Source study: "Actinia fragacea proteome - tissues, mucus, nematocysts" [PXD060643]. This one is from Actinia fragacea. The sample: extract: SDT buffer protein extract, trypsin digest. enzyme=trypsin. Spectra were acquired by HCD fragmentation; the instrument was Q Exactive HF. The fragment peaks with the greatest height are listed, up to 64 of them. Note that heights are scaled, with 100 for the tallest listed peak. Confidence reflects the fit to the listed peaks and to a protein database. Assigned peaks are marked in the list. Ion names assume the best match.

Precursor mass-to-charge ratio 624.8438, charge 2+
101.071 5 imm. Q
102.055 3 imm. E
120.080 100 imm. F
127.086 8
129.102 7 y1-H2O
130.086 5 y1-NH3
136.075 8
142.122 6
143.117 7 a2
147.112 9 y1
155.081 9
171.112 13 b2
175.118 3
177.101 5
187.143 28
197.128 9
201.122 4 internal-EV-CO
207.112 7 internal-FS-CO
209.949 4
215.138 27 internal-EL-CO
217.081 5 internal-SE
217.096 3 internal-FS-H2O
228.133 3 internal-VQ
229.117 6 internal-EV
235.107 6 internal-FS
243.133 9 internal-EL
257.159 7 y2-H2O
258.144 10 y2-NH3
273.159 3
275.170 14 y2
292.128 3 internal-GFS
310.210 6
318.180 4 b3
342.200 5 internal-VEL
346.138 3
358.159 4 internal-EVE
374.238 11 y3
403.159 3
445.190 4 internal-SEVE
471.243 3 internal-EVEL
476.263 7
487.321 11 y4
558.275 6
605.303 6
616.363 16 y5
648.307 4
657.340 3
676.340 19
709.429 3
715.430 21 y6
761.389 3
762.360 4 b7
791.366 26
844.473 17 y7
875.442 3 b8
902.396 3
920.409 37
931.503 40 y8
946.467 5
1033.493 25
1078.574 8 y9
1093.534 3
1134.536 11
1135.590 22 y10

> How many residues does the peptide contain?
The peptide is 11 residues long.

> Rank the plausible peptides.
LGFSEVELVQK (near certain, 99%)

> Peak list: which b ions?
b2, b3, b7 and b8.